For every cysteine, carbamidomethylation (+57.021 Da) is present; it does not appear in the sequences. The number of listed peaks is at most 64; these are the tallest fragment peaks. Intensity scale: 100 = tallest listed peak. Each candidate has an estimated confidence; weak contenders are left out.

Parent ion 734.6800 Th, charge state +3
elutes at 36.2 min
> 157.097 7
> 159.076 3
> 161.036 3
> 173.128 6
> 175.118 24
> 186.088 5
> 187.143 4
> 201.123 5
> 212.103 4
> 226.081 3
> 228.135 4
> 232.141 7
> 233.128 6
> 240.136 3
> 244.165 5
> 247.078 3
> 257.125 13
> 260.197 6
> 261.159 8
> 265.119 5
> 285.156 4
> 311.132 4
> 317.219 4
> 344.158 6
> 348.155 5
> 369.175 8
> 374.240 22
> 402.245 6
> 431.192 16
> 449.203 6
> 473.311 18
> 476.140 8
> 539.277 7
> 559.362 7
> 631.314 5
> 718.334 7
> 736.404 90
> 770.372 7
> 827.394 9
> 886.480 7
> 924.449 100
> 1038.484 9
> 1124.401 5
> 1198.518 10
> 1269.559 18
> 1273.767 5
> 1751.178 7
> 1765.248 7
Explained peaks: 175.118 y1+ | 232.141 y2+ | 402.245 y4+ | 770.372 y7+ | 827.394 y8+ | 924.449 y9+ | 1038.484 y10+ | 1198.518 y11+ | 1269.559 y12+ | 348.155 b3+ | 449.203 b4+ | 431.192 b4-H2O+ | 631.314 b6-H2O+ | 157.097 a2+ | 173.128 internal TV-CO | 186.088 internal GQ | 201.123 internal TV | 212.103 internal NP | 228.135 internal AVG | 257.125 internal GQA | 265.119 internal YT | 285.156 internal VGQ
Putative peptide: SPYTVTVGQACNPGACHAVGR
Confidence in the match: 0.99
Modified residues: only the fixed ones; Calculated mass: 2201.0106 Da; Precursor error: +3.4 ppm; Explained intensity: 52%; Residues the ladder does not order: S1-Y3, V5-Q9, A15-H17, A18-V19

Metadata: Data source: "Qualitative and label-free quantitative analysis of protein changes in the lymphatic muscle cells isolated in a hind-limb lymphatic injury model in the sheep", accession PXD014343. Sample origin: Ovis aries. Sample conditions: material: primary lymphatic muscle cells (cultured); medium: DMEM high glucose with 10% fetal bovine serum; pooling: cells pooled from three sheep by leg of origin. The digestion used trypsin. Instrument of acquisition: Q Exactive.